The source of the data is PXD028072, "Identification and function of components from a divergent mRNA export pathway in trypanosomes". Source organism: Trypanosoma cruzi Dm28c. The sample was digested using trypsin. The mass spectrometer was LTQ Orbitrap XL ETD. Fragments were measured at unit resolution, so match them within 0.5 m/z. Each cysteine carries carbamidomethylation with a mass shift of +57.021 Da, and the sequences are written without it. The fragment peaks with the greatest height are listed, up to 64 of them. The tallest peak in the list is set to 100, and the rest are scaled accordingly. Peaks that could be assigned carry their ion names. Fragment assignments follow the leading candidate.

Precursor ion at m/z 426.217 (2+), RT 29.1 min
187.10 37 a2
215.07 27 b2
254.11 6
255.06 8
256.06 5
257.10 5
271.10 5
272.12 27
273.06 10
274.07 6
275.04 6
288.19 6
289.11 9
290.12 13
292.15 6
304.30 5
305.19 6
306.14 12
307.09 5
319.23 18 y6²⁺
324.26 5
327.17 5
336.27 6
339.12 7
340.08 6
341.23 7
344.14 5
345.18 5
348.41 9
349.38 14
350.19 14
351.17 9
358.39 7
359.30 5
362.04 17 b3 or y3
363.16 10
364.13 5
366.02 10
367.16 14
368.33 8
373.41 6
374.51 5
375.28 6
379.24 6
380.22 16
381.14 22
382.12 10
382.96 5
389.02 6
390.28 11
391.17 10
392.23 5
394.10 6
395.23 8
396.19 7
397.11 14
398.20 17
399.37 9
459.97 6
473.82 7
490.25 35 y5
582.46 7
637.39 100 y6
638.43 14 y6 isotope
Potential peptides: {"DVFGATNK": 0.95}
PTMs: none | Chemical formula: C37H58N10O13 | Calculated mass: 850.4185 Da | Cleavages seen: 2 of 7 | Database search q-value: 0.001 | Stretches of unproven order: D1-V2, G4-K8